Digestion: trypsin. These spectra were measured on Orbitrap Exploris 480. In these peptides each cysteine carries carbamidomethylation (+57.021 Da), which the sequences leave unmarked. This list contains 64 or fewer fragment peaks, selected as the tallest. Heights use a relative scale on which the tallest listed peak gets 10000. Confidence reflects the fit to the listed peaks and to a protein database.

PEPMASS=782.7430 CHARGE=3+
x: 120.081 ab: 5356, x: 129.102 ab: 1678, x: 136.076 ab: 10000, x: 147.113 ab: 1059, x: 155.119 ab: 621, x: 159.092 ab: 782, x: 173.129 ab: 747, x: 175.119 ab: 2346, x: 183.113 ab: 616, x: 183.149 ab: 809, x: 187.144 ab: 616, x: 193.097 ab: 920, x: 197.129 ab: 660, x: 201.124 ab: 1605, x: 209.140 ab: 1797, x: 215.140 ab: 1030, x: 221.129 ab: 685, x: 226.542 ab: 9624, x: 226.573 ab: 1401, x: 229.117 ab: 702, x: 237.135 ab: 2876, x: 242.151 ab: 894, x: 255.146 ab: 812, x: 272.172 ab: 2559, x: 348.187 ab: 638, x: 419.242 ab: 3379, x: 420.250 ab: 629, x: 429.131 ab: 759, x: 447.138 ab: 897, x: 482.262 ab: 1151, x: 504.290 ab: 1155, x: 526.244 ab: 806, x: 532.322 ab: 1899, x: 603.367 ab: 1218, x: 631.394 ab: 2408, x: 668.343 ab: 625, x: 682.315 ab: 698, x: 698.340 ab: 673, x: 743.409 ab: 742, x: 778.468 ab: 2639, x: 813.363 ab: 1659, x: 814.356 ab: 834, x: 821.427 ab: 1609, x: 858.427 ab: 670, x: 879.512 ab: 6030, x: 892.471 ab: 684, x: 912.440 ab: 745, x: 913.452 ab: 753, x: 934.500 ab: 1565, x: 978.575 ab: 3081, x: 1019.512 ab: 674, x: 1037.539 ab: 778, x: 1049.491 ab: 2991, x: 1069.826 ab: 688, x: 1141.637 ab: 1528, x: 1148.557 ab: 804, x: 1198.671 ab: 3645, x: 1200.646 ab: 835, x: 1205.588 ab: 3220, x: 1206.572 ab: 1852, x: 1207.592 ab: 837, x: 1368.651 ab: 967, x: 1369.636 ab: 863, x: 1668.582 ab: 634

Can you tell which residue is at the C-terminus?
R (arginine).

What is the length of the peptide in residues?
Number of residues: 21.

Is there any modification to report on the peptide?
The answer is no.

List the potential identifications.
1) HVPGLVDSEDVGYVTFVLFPR - near certain, 99%

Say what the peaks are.
* 120.081 = Imm-F
* 136.076 = Imm-Y
* 173.129 = int VT-28
* 175.119 = y1
* 183.113 = int VT-18
* 197.129 = int VP
* 201.124 = int VT
* 209.140 = a2
* 237.135 = b2
* 255.146 = y2-17
* 272.172 = y2
* 419.242 = y3
* 447.138 = int DSED
* 482.262 = int PGLVD
* 504.290 = b5
* 532.322 = y4
* 603.367 = b6
* 631.394 = y5
* 778.468 = y6
* 858.427 = b16^2+
* 879.512 = y7
* 913.452 = y16-17^2+
* 978.575 = y8
* 1049.491 = b10
* 1141.637 = y9
* 1148.557 = b11
* 1198.671 = y10
* 1205.588 = b12
* 1368.651 = b13

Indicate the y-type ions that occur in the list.
y1, y2, y3, y4, y5, y6, y7, y8, y9 and y10.

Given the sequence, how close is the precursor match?
The error is +0.7 ppm, given a calculated m/z of 782.7425.